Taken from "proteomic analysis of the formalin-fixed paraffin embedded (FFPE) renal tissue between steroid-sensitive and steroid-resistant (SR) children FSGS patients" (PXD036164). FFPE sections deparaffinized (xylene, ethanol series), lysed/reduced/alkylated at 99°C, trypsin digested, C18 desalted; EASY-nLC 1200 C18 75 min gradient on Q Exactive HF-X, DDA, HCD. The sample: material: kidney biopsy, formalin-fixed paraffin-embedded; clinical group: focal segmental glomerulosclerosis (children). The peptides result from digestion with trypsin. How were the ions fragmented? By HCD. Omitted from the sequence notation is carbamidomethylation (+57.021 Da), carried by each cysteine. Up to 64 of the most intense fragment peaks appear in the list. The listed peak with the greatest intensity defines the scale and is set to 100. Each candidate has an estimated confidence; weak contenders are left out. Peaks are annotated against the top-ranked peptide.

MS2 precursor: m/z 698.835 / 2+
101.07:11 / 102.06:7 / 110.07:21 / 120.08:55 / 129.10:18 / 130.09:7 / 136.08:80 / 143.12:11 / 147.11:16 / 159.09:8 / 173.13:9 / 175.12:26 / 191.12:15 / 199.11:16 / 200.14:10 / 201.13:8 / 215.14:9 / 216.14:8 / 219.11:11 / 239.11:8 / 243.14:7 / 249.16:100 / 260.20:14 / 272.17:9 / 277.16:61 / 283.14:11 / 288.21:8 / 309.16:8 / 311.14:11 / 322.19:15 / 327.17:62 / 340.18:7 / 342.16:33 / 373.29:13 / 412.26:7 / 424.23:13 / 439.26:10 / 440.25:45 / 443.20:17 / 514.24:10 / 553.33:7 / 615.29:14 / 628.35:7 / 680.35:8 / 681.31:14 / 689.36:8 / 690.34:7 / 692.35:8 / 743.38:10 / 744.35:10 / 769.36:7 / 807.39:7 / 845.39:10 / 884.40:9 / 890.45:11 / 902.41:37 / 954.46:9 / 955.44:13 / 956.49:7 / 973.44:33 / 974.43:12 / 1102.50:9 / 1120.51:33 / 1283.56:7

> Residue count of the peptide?
12 residues in total.

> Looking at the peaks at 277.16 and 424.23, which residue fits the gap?
Observed 147.07, residue mass 147.07, matched to phenylalanine (F).

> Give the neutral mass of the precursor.
1395.655 Da, the result of (m/z minus 1.00728) times 2.

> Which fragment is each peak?
m/z 342.16: y2
m/z 443.20: y3
m/z 514.24: y4
m/z 615.29: y5
m/z 744.35: y6
m/z 845.39: y7
m/z 902.41: y8
m/z 973.44: y9
m/z 1120.51: y10
m/z 1283.56: y11
m/z 277.16: b2
m/z 424.23: b3
m/z 954.46: b9
m/z 884.40: y8-H2O
m/z 955.44: y9-H2O
m/z 1102.50: y10-H2O
m/z 249.16: a2
m/z 191.12: internal FA-CO
m/z 219.11: internal FA
m/z 239.11: internal TH
m/z 102.06: immonium E
m/z 110.07: immonium H
m/z 120.08: immonium F
m/z 136.08: immonium Y
m/z 159.09: immonium W

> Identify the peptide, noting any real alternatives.
IYFAGTETATHW
P(correct): 99%

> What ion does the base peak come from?
m/z 249.16: a2, the first 2 residues (IY), charge 1+, minus CO.

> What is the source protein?
Amine oxidase [flavin-containing] B (MAOB, P27338), residues 421 to 432.

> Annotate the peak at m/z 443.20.
The ion y3 gives the peak at m/z 443.20; it corresponds to the last 3 residues (THW), charge 1+.

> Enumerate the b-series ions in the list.
b2, b3 and b9.